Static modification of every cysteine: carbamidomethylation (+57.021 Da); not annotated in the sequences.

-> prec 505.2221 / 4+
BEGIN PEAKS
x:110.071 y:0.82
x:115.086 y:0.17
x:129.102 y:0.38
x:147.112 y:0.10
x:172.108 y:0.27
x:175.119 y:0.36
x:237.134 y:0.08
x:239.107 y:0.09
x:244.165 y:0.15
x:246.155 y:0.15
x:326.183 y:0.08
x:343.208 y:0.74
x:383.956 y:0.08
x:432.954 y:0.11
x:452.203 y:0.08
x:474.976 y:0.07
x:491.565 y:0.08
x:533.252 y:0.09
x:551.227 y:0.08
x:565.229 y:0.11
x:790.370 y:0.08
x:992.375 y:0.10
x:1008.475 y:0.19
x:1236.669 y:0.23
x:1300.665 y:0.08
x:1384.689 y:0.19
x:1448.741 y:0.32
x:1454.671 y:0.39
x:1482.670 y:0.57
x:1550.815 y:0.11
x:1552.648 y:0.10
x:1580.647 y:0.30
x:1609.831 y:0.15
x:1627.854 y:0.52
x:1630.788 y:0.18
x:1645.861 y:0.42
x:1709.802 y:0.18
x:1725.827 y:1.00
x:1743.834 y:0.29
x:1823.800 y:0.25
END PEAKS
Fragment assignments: 175.119 y1+ +R, 246.155 y2+ +A, 343.208 y3+ +P, 172.108 y3++, 790.370 y8+, 992.375 b9+, 565.229 b10++ +H, 326.183 y3-NH3+, 1008.475 y10-H2O+, 110.071 H immonium
Candidates, best first:
* ACCHSAPAHHVSDSGTPAR, probability 0.90
Formula: C80H124N30O28S2
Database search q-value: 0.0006
Order not shown by the fragments: A1-H9, S12-T16

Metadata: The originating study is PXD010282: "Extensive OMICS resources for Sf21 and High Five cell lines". The study's record names Spodoptera frugiperda and Trichoplusia ni. Experimental condition: strain: Sf21; material: cells; extract: tryptic peptides, high pH reversed-phase prefractionated; method: MaxQuant Andromeda peak list, HCD FTMS. The proteins had been digested by trypsin. Fragments with a clear isotope pattern were recalculated as singly charged ions.